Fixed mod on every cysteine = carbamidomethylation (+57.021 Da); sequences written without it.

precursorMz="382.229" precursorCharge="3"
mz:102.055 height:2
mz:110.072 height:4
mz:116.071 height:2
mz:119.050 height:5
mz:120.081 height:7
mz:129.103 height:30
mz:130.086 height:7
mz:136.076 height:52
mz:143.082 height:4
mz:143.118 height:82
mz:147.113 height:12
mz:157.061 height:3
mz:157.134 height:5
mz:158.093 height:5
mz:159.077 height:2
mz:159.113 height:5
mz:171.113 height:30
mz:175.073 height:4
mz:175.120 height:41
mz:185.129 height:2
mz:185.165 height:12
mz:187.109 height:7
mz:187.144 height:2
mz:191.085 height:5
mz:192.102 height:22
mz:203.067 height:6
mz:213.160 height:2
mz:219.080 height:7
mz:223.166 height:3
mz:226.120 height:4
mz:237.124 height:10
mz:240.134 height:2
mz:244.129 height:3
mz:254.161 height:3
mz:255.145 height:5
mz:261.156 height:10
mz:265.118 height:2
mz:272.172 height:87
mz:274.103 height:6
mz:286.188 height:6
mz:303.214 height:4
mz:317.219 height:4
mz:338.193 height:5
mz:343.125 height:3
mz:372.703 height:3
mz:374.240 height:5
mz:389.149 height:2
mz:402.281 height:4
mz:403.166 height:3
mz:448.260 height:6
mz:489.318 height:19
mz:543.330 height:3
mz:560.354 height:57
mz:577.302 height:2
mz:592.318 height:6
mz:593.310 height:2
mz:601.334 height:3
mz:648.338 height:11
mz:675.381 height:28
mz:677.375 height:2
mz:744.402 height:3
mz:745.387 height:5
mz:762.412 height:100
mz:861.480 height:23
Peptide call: LGLVSDASVKR 99%
Modified residues: none; Molecular formula: C49H89N15O16; Monoisotopic mass: 1143.6612 Da; Explained intensity: 57%; Cleavages seen: 9 of 10; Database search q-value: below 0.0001; Source protein: Late competence development protein ComFB (HMPREF9195_02176, A0AA87NK69); Residues whose order the peaks leave open: L1-G2
Peak identities:
175.120 → y1
303.214 → y2
402.281 → y3
489.318 → y4
560.354 → y5
675.381 → y6
338.193 → y6²⁺
762.412 → y7
861.480 → y8
171.113 → b2
158.093 → y1-NH3
286.188 → y2-NH3
543.330 → y5-NH3
744.402 → y7-H2O
745.387 → y7-NH3
372.703 → y7-H2O²⁺
143.118 → a2
159.077 → int. AS
159.113 → int. VS-CO
175.073 → int. SD-CO
185.165 → int. LV-CO
187.109 → int. VS
203.067 → int. SD
213.160 → int. LV
274.103 → int. SDA

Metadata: Sample details: material: cell pellet. The digest was prepared with trypsin. The instrument was Q Exactive.